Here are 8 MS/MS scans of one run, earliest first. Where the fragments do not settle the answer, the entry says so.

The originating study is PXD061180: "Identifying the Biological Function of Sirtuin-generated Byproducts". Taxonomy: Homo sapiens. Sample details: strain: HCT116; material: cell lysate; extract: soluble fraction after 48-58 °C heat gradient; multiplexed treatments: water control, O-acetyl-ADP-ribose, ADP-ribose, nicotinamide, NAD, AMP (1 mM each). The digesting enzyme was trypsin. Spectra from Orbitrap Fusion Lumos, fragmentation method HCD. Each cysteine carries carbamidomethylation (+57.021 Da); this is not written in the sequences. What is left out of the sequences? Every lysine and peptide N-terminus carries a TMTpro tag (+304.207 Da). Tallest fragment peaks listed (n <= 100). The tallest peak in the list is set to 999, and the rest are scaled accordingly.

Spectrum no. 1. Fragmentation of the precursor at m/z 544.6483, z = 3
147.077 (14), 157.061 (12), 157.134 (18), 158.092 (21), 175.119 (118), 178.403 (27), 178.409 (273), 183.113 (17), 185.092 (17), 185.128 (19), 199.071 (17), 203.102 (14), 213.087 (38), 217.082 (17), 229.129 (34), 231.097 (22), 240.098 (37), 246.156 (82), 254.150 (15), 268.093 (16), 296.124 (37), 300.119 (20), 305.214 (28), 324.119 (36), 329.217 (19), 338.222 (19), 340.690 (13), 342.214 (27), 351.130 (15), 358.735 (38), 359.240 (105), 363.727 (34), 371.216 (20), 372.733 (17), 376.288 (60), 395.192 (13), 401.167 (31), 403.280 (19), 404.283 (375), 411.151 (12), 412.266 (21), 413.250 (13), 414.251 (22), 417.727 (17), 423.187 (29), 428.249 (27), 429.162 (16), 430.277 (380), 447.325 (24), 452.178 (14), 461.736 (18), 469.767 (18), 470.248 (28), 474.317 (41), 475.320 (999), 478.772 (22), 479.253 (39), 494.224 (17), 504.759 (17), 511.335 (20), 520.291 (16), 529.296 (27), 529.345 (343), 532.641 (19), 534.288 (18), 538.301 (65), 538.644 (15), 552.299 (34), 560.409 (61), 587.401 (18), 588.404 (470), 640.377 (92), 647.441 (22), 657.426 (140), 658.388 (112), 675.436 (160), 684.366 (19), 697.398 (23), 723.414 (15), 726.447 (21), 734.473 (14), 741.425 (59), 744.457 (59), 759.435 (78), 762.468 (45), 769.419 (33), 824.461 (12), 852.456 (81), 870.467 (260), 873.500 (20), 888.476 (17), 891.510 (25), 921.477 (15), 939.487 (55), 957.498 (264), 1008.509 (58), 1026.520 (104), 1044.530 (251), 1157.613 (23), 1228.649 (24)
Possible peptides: {"VALSSET[Dehydrated]EVALAR": 0.80}
Identified fragments:
- 175.119: y1
- 246.156: y2
- 359.240: y3
- 430.277: y4
- 529.345: y5
- 658.388: y6
- 741.425: y7
- 371.216: y7(2+)
- 870.467: y8
- 957.498: y9
- 479.253: y9(2+)
- 1044.530: y10
- 1157.613: y11
- 1228.649: y12
- 404.283: b1
- 475.320: b2
- 588.404: b3
- 675.436: b4
- 762.468: b5
- 891.510: b6
- 158.092: y1-NH3
- 229.129: y2-NH3
- 342.214: y3-NH3
- 412.266: y4-H2O
- 413.250: y4-NH3
- 640.377: y6-H2O
- 723.414: y7-H2O
- 852.456: y8-H2O
- 939.487: y9-H2O
- 470.248: y9-H2O(2+)
- 1026.520: y10-H2O
- 657.426: b4-H2O
- 744.457: b5-H2O
- 873.500: b6-H2O
- 376.288: a1
- 447.325: a2
- 560.409: a3
- 647.441: a4
- 734.473: a5
- 538.644: precursor-H2O(3+)
- 157.134: internal AL-CO
- 185.092: internal ET[Dehydrated]-CO
- 185.128: internal AL
- 199.071: internal SE-H2O
- 213.087: internal ET[Dehydrated]
- 217.082: internal SE
- 300.119: internal SET[Dehydrated]
- 429.162: internal SET[Dehydrated]E
- 305.214: cleaved tag

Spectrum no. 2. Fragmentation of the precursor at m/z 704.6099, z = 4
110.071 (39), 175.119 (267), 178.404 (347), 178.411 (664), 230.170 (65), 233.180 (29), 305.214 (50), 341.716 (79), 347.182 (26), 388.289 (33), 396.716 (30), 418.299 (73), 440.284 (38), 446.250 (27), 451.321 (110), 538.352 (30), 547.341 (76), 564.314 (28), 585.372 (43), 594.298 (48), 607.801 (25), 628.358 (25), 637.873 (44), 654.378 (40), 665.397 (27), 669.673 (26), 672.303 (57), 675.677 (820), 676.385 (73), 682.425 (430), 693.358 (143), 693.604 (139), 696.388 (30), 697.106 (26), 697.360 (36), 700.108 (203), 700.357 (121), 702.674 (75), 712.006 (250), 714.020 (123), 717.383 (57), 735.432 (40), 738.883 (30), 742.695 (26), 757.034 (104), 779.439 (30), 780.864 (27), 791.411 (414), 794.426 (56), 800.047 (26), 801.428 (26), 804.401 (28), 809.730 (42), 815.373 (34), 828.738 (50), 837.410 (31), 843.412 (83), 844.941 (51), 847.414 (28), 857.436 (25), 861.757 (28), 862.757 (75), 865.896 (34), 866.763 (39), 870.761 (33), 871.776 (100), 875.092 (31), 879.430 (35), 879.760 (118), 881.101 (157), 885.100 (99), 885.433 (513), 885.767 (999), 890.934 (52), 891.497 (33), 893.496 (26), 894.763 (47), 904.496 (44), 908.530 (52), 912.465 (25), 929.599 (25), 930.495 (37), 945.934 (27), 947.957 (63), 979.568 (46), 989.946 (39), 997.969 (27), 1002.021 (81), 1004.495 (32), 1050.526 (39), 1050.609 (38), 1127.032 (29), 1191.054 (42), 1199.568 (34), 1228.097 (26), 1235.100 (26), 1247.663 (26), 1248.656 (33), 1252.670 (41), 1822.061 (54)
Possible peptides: no peptide assigned

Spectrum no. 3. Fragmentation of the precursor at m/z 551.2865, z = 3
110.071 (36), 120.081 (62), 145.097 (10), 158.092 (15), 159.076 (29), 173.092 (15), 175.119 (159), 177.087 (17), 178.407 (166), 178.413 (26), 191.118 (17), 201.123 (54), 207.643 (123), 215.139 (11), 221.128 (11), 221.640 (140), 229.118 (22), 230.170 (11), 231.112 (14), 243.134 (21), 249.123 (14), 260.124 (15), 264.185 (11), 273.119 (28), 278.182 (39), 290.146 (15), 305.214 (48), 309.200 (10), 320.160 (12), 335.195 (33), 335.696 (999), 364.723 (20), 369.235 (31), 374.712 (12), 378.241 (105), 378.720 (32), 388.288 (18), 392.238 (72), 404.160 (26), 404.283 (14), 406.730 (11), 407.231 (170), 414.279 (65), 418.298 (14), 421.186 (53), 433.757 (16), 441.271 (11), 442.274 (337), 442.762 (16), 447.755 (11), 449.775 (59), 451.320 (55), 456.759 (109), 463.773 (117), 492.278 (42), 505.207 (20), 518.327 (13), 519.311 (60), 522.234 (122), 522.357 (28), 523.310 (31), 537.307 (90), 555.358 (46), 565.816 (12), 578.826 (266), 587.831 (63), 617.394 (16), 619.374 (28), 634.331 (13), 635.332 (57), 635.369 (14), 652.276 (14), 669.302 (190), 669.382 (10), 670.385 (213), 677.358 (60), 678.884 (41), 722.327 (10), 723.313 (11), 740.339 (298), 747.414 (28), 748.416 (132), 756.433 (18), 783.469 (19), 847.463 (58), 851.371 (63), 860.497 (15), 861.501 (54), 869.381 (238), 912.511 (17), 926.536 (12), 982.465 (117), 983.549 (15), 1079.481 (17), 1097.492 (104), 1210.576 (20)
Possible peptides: {"HLDIEAFTMDR": 0.99}
Source protein: Argininosuccinate synthase (ASS1, P00966) | Location: 294-304 | Species: Homo sapiens
Identified fragments:
- 175.119: y1
- 290.146: y2
- 421.186: y3
- 522.234: y4
- 669.302: y5
- 740.339: y6
- 869.381: y7
- 982.465: y8
- 1097.492: y9
- 1210.576: y10
- 442.274: b1
- 221.640: b1(2+)
- 555.358: b2
- 278.182: b2(2+)
- 670.385: b3
- 335.696: b3(2+)
- 783.469: b4
- 392.238: b4(2+)
- 912.511: b5
- 456.759: b5(2+)
- 983.549: b6
- 492.278: b6(2+)
- 565.816: b7(2+)
- 158.092: y1-NH3
- 273.119: y2-NH3
- 404.160: y3-NH3
- 505.207: y4-NH3
- 652.276: y5-NH3
- 722.327: y6-H2O
- 723.313: y6-NH3
- 851.371: y7-H2O
- 1079.481: y9-H2O
- 447.755: b5-H2O(2+)
- 414.279: a1
- 201.123: internal LD-CO
- 215.139: internal IE-CO
- 221.128: internal FT-CO
- 229.118: internal LD
- 231.112: internal FT-H2O
- 243.134: internal IE
- 249.123: internal FT
- 320.160: internal AFT
- 110.071: imm. H
- 120.081: imm. F
- 305.214: cleaved tag

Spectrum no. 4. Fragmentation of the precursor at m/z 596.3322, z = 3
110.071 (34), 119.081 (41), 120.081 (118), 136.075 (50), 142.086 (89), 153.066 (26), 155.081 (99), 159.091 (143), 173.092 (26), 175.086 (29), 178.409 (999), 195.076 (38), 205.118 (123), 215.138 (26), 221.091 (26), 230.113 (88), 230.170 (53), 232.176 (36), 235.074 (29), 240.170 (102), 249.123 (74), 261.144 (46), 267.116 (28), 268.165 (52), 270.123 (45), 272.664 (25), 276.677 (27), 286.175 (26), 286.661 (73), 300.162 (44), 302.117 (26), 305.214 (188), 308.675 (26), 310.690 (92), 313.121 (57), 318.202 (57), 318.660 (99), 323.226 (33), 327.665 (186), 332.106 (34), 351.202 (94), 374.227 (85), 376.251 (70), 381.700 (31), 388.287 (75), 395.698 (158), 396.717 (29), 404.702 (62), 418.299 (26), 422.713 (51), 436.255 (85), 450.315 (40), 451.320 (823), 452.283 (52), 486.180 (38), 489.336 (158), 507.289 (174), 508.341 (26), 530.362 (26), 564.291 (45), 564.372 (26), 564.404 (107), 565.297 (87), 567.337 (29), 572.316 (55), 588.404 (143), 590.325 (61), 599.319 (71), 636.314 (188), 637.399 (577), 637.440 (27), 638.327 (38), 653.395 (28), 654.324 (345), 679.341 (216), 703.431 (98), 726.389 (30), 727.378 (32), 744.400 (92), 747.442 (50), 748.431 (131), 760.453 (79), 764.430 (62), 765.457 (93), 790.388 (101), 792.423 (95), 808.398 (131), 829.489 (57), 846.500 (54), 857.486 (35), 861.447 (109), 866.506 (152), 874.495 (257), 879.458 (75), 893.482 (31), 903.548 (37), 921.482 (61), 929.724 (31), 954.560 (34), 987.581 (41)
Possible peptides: {"W[Oxidation]M[Oxidation]PGITQWK": 0.90}
Source protein: RNA cytosine C(5)-methyltransferase NSUN2 (NSUN2, Q08J23) | Location: 357-365 | Species: Homo sapiens
Identified fragments:
- 451.320: y1
- 637.399: y2
- 765.457: y3
- 866.506: y4
- 567.337: y7(2+)
- 507.289: b1
- 654.324: b2
- 808.398: b4
- 921.482: b5
- 310.690: y2-NH3(2+)
- 747.442: y3-H2O
- 748.431: y3-NH3
- 636.314: b2-H2O
- 744.400: b4-CH4SO
- 790.388: b4-H2O
- 857.486: b5-CH4SO
- 893.482: a5
- 590.325: precursor-H2O(3+)
- 268.165: internal PGI
- 302.117: internal M[Oxidation]PG
- 159.091: imm. W
- 305.214: cleaved tag

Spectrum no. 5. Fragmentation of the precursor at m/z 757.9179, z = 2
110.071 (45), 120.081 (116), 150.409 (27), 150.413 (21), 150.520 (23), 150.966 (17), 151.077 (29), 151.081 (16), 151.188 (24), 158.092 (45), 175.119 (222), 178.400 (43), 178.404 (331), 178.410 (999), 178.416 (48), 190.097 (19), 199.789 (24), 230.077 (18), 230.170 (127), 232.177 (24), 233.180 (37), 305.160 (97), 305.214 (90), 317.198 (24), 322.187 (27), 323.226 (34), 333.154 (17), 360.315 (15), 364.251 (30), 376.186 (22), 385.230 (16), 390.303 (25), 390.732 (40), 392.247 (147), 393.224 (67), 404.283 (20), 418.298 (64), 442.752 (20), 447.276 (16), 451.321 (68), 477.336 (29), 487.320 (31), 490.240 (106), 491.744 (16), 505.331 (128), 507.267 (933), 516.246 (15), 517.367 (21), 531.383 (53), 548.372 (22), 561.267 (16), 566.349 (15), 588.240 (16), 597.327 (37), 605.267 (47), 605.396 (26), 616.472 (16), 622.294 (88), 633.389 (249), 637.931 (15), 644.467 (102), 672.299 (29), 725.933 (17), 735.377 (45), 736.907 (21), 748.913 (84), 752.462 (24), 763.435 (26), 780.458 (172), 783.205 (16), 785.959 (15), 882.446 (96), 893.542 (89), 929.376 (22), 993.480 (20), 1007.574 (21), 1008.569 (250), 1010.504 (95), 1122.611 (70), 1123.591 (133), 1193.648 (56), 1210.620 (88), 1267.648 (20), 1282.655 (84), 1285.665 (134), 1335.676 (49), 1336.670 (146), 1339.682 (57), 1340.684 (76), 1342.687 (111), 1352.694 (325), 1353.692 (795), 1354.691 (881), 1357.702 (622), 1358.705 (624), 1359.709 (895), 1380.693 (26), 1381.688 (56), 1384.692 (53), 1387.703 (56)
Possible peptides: {"SIQFLDNAFR": 0.99}
Source protein: N-acetylglucosamine-6-sulfatase (GNS, P15586) | Location: 281-290 | Species: Homo sapiens
Identified fragments:
- 175.119: y1
- 322.187: y2
- 393.224: y3
- 507.267: y4
- 622.294: y5
- 735.377: y6
- 882.446: y7
- 1010.504: y8
- 1123.591: y9
- 392.247: b1
- 505.331: b2
- 633.389: b3
- 780.458: b4
- 893.542: b5
- 1008.569: b6
- 1122.611: b7
- 1193.648: b8
- 158.092: y1-NH3
- 305.160: y2-NH3
- 490.240: y4-NH3
- 605.267: y5-NH3
- 993.480: y8-NH3
- 487.320: b2-H2O
- 763.435: b4-NH3
- 364.251: a1
- 477.336: a2
- 605.396: a3
- 752.462: a4
- 748.913: precursor-H2O(2+)
- 333.154: internal NAF
- 376.186: internal FLD
- 120.081: imm. F
- 305.214: cleaved tag

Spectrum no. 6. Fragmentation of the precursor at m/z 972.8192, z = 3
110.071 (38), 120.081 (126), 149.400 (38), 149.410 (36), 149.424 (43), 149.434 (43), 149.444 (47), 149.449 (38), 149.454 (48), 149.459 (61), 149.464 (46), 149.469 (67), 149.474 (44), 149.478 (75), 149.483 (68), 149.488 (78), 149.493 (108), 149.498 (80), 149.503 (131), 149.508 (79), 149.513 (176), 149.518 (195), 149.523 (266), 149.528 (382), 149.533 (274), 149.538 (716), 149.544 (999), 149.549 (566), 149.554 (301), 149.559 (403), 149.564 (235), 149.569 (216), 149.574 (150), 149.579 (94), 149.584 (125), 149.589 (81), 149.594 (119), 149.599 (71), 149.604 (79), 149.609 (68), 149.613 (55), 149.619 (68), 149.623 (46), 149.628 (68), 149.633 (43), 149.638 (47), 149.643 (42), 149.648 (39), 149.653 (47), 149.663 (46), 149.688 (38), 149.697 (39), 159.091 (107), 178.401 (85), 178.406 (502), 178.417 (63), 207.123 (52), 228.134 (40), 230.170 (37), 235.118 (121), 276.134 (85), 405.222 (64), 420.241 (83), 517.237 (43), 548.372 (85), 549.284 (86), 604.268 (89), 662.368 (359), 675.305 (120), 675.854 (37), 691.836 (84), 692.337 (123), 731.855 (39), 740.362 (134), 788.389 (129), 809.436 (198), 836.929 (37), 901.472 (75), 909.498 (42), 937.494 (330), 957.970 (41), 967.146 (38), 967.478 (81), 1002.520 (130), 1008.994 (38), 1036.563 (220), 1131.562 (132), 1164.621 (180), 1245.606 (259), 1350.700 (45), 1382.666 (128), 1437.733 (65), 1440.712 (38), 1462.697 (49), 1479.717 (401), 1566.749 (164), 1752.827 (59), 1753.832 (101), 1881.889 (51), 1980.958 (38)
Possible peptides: {"DEIFQVQWSPHNETILASSGTD[Dehydrated]R": 0.35, "DEIFQVQWSPHNETILASSGT[Dehydrated]DR": 0.30, "DEIFQVQWSPHNETILASS[Dehydrated]GTDR": 0.20}
The doubt is over which residue is modified.
Source protein: Histone-binding protein RBBP4 (RBBP4, Q09028) | Location: 318-340 | Species: Homo sapiens
Identified fragments (first sequence):
- 517.237: y5
- 604.268: y6
- 675.305: y7
- 788.389: y8
- 901.472: y9
- 1002.520: y10
- 1131.562: y11
- 1245.606: y12
- 1382.666: y13
- 691.836: y13(2+)
- 1479.717: y14
- 740.362: y14(2+)
- 1566.749: y15
- 1752.827: y16
- 420.241: b1
- 549.284: b2
- 662.368: b3
- 809.436: b4
- 937.494: b5
- 1036.563: b6
- 1164.621: b7
- 1350.700: b8
- 1437.733: b9
- 957.970: b13(2+)
- 1462.697: y14-NH3
- 731.855: y14-NH3(2+)
- 909.498: a5
- 967.146: precursor-NH3(3+)
- 692.337: internal PHNETI
- 110.071: imm. H
- 120.081: imm. F
- 159.091: imm. W
- 967.478: precursor-NH3(3+)+i
- 1753.832: y16+i

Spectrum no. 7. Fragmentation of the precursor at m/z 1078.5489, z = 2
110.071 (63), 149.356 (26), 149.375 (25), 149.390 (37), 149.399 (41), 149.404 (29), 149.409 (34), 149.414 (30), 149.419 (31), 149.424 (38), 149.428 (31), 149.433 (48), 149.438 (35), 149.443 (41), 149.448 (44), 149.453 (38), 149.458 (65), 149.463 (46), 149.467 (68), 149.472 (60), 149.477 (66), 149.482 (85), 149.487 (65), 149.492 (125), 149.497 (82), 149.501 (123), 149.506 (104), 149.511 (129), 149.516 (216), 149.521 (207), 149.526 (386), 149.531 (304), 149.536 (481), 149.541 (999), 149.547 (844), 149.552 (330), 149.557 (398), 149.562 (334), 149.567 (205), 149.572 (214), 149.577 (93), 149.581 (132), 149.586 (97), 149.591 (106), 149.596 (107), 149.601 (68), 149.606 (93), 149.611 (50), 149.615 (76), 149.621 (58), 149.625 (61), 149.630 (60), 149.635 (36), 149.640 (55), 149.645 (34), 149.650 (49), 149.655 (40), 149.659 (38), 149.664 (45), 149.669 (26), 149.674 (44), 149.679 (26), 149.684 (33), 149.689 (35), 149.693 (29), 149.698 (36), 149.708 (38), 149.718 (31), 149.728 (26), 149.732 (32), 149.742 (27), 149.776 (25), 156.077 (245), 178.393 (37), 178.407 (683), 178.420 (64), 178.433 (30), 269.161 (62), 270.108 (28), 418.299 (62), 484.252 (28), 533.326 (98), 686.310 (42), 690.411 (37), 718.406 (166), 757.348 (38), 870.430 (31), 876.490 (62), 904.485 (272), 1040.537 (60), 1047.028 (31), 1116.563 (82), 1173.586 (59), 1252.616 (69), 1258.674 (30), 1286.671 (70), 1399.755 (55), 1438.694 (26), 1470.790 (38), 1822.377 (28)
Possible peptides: {"LDGQWPDGLLASDNTLH": 0.90}
Source protein: Nectin-3 (NECTIN3, Q9NQS3) | Location: 307-323 | Species: Homo sapiens
Identified fragments:
- 156.077: y1
- 269.161: y2
- 484.252: y4
- 686.310: y6
- 757.348: y7
- 870.430: y8
- 1040.537: y10
- 1252.616: y12
- 1438.694: y13
- 418.299: b1
- 533.326: b2
- 718.406: b4
- 904.485: b5
- 1116.563: b7
- 1173.586: b8
- 1286.671: b9
- 1399.755: b10
- 1470.790: b11
- 690.411: a4
- 876.490: a5
- 1258.674: a9
- 110.071: imm. H

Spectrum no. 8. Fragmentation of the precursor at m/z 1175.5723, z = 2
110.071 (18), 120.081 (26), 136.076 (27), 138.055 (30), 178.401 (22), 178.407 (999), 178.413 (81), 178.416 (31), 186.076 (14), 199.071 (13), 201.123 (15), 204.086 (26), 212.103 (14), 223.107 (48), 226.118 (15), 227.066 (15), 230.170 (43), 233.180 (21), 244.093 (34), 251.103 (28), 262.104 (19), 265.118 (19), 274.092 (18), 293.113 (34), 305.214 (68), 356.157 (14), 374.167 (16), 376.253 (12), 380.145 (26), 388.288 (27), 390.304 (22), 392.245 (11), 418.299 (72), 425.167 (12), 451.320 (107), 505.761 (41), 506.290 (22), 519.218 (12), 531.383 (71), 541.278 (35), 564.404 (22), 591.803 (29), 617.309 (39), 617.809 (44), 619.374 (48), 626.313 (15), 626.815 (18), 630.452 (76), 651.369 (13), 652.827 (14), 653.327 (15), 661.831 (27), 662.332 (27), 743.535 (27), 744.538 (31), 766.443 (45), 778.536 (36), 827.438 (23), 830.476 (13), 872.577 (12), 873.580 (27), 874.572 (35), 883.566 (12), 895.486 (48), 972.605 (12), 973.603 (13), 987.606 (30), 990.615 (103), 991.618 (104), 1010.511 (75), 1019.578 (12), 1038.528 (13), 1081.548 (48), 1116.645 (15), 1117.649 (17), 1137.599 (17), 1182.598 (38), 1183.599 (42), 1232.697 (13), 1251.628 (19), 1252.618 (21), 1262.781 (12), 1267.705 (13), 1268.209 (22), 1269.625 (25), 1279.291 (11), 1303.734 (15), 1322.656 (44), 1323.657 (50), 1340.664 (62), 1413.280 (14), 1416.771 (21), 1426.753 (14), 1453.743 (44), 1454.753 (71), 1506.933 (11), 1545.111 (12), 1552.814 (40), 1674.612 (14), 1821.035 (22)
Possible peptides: {"SNLFEDATSALVTGQSYEN": 0.99}
Source protein: UV excision repair protein RAD23 homolog B (RAD23B, P54727) | Location: 174-192 | Species: Homo sapiens
Identified fragments:
- 262.104: y2
- 425.167: y3
- 392.245: b1
- 506.290: b2
- 619.374: b3
- 766.443: b4
- 895.486: b5
- 1010.511: b6
- 1081.548: b7
- 1182.598: b8
- 1269.625: b9
- 1340.664: b10
- 1453.743: b11
- 1552.814: b12
- 244.093: y2-H2O
- 1251.628: b9-H2O
- 1322.656: b10-H2O
- 120.081: imm. F
- 136.076: imm. Y
- 305.214: cleaved tag
- 1183.599: b8+i
- 1323.657: b10-H2O+i
- 1454.753: b11+i